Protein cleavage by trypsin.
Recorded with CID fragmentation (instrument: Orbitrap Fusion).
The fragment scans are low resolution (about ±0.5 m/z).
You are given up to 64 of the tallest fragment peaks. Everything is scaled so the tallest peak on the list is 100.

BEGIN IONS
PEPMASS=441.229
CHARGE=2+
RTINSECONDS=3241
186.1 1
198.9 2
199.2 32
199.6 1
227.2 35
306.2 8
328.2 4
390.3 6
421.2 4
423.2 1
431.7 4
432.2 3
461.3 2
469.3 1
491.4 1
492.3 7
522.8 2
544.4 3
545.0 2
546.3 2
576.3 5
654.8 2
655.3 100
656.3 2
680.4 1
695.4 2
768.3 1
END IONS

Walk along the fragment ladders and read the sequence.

In neutral form, the 2+ precursor at m/z 441.229 has a mass of 880.443 Da.

Stepping through the y ions from the C-terminus, beginning from water plus a proton (19.018):
y2 306.2: +287.2 = a gap (could be M + R, or T + W, in either order)
y3 421.2: +115.0 = D
y4 492.3: +71.1 = A
y5 655.3: +163.0 = Y
Beyond the last y ion, up to the whole peptide (MH+): 226.2 = a gap (could be E + P, or L/I + L/I, in either order)

Take a proton (1.007) as the start and read the b series from the N-terminus:
b2 227.2: +226.2 = a gap (could be E + P, or L/I + L/I, in either order)
b3 390.3: +163.1 = Y
b4 461.3: +71.0 = A
b5 576.3: +115.0 = D
Last b ion to whole peptide (MH+, less water): 287.1 = a gap (could be M + R, or T + W, in either order)

These steps get as far as [gap 226.2]YAD[gap 287.2], leaving the gaps open.

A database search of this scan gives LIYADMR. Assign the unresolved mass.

226.2 Da is LI, whose residues add up to 226.168.
287.2 Da is MR, whose residues add up to 287.142.
Total: 880.448 Da calculated, 880.443 Da from the precursor.

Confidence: high
Assignments:
y5 655.3
b2 227.2
a2 199.2
y2 306.2
y4 492.3
b3 390.3
b5 576.3
y5(2+) 328.2
y3 421.2
precursor-18(2+) 432.2
y5 isotope 656.3
b4 461.3